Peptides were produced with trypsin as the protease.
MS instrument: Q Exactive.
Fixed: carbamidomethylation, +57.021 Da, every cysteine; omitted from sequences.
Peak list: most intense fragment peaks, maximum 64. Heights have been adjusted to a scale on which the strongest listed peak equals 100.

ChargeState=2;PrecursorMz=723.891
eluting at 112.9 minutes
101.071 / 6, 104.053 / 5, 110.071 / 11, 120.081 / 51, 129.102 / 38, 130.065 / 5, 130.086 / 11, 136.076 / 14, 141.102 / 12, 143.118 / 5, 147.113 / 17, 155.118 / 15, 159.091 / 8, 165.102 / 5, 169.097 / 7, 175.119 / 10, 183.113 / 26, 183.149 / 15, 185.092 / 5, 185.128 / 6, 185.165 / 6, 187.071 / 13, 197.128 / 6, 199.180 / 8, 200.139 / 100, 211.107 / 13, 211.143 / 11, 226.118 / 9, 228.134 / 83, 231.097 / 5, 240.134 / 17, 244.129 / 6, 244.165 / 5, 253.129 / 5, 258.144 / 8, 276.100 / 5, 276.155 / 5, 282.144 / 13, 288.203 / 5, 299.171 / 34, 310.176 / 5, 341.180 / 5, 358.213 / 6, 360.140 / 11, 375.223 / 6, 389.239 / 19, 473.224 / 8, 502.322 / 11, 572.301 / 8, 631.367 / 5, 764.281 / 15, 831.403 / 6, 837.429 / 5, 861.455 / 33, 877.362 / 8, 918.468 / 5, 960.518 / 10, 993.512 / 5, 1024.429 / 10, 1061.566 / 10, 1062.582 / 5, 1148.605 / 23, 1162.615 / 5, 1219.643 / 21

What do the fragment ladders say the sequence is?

Precursor m/z 723.891 at 2+ works out to 1445.767 Da neutral mass.

y series, read from the C-terminus, beginning at water plus a proton (19.018):
y1 147.113: +128.095 = K
y2 276.155: +129.042 = E
y3 389.239: +113.084 = L/I
y4 502.322: +113.083 = L/I
y5 631.367: +129.045 = E
y7 861.455: +230.088 = possibly E + T
y8 960.518: +99.063 = V
y9 1061.566: +101.048 = T
y10 1148.605: +87.039 = S
y11 1219.643: +71.038 = A
Final y -> MH+: 227.13 = possibly A + R, or L/I + N, or Q + V

b series from the N-terminal end, starting value H+ (1.007):
b2 228.134: +227.127 = possibly A + R, or L/I + N, or Q + V
b3 299.171: +71.037 = A

From these steps alone: [227.127]ASTV[230.088]ELLEK. L = Leu or Ile.

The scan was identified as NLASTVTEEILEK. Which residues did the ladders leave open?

- NL: calculated 227.127, observed 227.127
- TE: calculated 230.090, observed 230.088
Whole peptide: calculated 1445.761 Da, measured 1445.767.

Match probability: 0.99
Annotation:
y1	147.113
y2	276.155
y3	389.239
y4	502.322
y5	631.367
y7	861.455
y8	960.518
y9	1061.566
y10	1148.605
y11	1219.643
b2	228.134
b3	299.171
y1-H2O	129.102
y1-NH3	130.086
y2-H2O	258.144
b2-NH3	211.107
b3-NH3	282.144
a2	200.139
int(LA)	185.128
int(TE)	231.097
int(TEE)	360.140
int(TEEI)	473.224